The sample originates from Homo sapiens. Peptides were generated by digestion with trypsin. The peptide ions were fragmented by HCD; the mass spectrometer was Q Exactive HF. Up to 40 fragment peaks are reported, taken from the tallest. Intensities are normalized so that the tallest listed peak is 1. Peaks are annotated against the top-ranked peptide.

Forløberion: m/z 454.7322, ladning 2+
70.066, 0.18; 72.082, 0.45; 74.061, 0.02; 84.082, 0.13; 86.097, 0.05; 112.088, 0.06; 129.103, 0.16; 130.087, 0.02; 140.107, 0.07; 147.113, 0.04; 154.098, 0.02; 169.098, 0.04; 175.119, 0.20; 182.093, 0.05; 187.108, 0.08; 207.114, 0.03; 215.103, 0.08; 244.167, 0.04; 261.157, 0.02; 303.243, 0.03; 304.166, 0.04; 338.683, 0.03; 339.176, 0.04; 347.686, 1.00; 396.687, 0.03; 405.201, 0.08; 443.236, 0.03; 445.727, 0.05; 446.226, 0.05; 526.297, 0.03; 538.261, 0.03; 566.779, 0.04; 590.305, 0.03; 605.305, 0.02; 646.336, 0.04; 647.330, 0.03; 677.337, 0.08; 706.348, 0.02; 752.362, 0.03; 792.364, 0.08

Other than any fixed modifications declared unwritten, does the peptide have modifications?
None.

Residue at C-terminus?
Arginine, i.e. R.

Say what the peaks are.
175.119 y1
304.166 y2
347.686 y5 2+
405.201 y6 2+
215.103 b2
605.305 b5
443.236 y3-NH3
590.305 y4-NH3
677.337 y5-NH3
338.683 y5-H2O 2+
339.176 y5-NH3 2+
792.364 y6-NH3
396.687 y6-NH3 2+
187.108 a2
445.727 p-H2O 2+
72.082 imm. V
112.088 imm. R-NH3
446.226 p-H2O 2+ isotope

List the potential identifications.
VDSFRER
Est. probability: 95%

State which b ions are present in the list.
b2 and b5.